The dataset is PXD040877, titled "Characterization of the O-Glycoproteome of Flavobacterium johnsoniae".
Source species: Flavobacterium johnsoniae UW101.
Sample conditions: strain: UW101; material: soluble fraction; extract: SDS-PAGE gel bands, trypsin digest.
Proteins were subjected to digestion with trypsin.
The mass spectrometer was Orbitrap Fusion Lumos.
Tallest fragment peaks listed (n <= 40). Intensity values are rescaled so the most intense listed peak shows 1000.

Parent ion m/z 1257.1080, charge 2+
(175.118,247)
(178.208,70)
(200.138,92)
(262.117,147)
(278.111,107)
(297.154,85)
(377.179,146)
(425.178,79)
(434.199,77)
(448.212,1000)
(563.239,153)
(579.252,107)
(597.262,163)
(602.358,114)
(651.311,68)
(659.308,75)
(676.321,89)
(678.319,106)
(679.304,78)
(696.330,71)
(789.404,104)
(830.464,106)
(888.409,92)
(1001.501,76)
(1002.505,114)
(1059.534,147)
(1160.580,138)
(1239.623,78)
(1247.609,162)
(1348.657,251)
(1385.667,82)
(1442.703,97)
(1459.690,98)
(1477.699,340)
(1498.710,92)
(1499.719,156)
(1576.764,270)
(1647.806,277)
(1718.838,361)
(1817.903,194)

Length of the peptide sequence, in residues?
It has 24 residues.

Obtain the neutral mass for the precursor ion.
2512.201 Da, where the mass equals 2 times (m/z − 1.00728).

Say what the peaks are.
175.118 y_1+, 262.117 internal FN, 278.111 internal NY, 377.179 internal NYV, 425.178 internal FNY, 434.199 b_4+, 448.212 y_4+, 563.239 y_5+, 579.252 b_5-H2O+, 597.262 b_5+, 676.321 y_6+, 678.319 b_6-H2O+, 679.304 b_6-NH3+, 696.330 b_6+, 789.404 y_7+, 1002.505 y_9+, 1059.534 y_10+, 1160.580 y_11+, 1247.609 y_12+, 1348.657 y_13+, 1459.690 y_14-H2O+, 1477.699 y_14+, 1576.764 y_15+, 1647.806 y_16+, 1718.838 y_17+, 1817.903 y_18+

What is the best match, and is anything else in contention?
  TAFNYVVAAVETSTGNVLLDGTDR (90%)

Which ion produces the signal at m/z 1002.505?
The peak at m/z 1002.505 is assigned to y_9+, which represents the last 9 residues (NVLLDGTDR), charge 1+.

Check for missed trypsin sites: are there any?
No site was missed.